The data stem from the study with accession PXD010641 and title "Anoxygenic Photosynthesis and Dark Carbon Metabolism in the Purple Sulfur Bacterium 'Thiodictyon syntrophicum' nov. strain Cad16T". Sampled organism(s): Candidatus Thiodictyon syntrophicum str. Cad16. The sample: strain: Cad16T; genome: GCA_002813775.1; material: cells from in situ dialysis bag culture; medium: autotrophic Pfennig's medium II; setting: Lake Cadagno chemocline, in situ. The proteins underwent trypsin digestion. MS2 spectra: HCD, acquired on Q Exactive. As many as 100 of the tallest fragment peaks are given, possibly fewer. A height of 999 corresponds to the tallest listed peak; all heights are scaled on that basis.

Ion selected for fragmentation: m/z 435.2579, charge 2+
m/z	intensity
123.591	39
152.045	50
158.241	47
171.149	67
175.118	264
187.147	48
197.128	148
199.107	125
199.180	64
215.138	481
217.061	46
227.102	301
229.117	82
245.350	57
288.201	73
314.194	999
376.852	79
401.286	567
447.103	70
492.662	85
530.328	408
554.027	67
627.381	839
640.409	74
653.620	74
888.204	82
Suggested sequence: ELPEIIR, probability 50%; else EIPELIR, probability 50%
Leucine and isoleucine cannot be told apart here.
Peak identities (best match): 175.118 [y1], 199.107 [int PE-CO], 215.138 [a2], 227.102 [int PE], 288.201 [y2], 314.194 [y5++], 401.286 [y3], 530.328 [y4], 627.381 [y5]